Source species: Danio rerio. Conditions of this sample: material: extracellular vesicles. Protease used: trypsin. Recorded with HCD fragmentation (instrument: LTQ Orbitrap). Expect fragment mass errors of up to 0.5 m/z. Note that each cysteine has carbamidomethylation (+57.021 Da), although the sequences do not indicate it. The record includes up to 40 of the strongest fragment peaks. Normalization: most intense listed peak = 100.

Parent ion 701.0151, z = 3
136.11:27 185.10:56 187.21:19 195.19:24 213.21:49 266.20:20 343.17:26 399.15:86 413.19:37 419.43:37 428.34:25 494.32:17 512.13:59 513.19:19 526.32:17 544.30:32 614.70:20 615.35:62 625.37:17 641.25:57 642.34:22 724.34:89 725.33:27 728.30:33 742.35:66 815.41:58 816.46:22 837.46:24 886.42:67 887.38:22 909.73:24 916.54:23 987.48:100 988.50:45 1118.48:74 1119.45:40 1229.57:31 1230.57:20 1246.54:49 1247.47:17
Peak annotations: y3 +HEK (413.19); y4 +M (544.30); y5 +A (615.35); y6 +L (728.30); y7 +S (815.41); y8 +A (886.42); y9 +T (987.48); y10 +M (1118.48); y11 +Q (1246.54); y16^2 (909.73); b2 +(+26)-VS (213.21); b4 +AD (399.15); b5 +L (512.13); b6 +E (641.25); b7 +T (742.35); b8^2 +I (428.34); y11-18^2 (614.70); b2-18 (195.19); b3-18 (266.20); b7-18 (724.34); b8-18 (837.46); a2 (185.10); y9^2 or b5-18 (494.32); b5+i (513.19); b6+i (642.34); b7-18+i (725.33); y7+i (816.46); y8+i (887.38); y10+i (1119.45); y11+i (1247.47)
Peptide: (+26)-VSADLETIQMTASLAMHEK (probable)
PTMs: an acetaldehyde adduct on the N-terminus; Theoretical neutral mass: 2100.0231 Da; Explained intensity: 83%; Bond coverage: 15 of 18; Protein's organism: Danio rerio; Measured neutral mass: 2100.023 Da; Stretches of unproven order: V1-S2, H17-K19